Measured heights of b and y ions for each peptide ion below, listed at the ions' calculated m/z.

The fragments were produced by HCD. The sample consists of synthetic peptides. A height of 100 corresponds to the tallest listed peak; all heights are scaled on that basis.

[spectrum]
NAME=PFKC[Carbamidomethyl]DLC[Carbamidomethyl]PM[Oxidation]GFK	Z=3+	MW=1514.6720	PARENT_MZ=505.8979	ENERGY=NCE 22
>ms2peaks
* (147.113 7) "y_1"
* (245.128 6) "b_2"
* (298.149 17) "y_5(2+)"
* (324.644 20) "b_5(2+)"
* (351.203 5) "y_3"
* (378.164 11) "y_6(2+)"
* (381.186 21) "b_6(2+)"
* (434.706 6) "y_7(2+)"
* (461.202 58) "b_7(2+)"
* (498.238 2) "y_4"
* (595.291 100) "y_5"
* (611.756 5) "b_10(2+)"
* (636.283 30) "y_10(2+)"
* (648.281 11) "b_5"
* (685.291 7) "b_11(2+)"
* (709.817 59) "y_11(2+)"
* (755.321 24) "y_6"
* (761.365 4) "b_6"
* (868.406 8) "y_7"
* (921.396 7) "b_7"

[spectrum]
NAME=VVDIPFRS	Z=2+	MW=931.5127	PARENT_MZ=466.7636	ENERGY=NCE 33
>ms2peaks
* (199.144 24) "b_2"
* (253.640 2) "y_4(2+)"
* (262.151 2) "y_2"
* (314.171 37) "b_3"
* (409.219 2) "y_3"
* (506.272 85) "y_4"
* (619.356 54) "y_5"
* (734.383 100) "y_6"
* (833.452 16) "y_7"

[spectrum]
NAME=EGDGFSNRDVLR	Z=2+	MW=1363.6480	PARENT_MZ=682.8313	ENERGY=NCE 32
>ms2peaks
* (175.119 29) "y_1"
* (288.203 3) "y_2"
* (387.271 26) "y_3"
* (430.241 2) "y_7(2+)"
* (502.298 5) "y_4"
* (532.286 100) "y_9(2+)"
* (589.799 9) "y_10(2+)"
* (618.310 19) "y_11(2+)"
* (863.364 2) "b_8"
* (978.391 15) "b_9"
* (1077.460 4) "b_10"
* (1190.544 7) "b_11"

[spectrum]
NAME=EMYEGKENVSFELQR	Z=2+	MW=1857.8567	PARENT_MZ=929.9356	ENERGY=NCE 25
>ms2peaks
* (175.119 20) "y_1"
* (261.090 34) "b_2"
* (303.178 19) "y_2"
* (416.262 27) "y_3"
* (424.154 15) "b_3"
* (545.304 24) "y_4"
* (553.196 14) "b_4"
* (610.218 9) "b_5"
* (625.330 13) "y_10(2+)"
* (653.841 51) "y_11(2+)"
* (692.373 23) "y_5"
* (718.362 27) "y_12(2+)"
* (738.313 15) "b_6"
* (779.405 96) "y_6"
* (799.894 81) "y_13(2+)"
* (865.414 33) "y_14(2+)"
* (867.355 23) "b_7"
* (878.473 29) "y_7"
* (981.398 12) "b_8"
* (992.516 51) "y_8"
* (1080.467 24) "b_9"
* (1121.559 100) "y_9"
* (1249.654 20) "y_10"
* (1306.675 55) "y_11"
* (1314.567 7) "b_11"
* (1435.718 20) "y_12"
* (1443.610 6) "b_12"
* (1598.781 9) "y_13"

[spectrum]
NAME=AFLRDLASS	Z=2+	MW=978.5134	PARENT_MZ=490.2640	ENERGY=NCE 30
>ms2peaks
* (106.050 38) "y_1"
* (193.082 53) "y_2"
* (219.113 12) "b_2"
* (264.119 3) "y_3"
* (358.708 5) "b_6(2+)"
* (394.227 2) "b_7(2+)"
* (437.743 5) "b_8(2+)"
* (603.325 24) "b_5"
* (648.331 8) "y_6"
* (716.409 34) "b_6"
* (761.415 29) "y_7"
* (787.446 100) "b_7"
* (874.478 27) "b_8"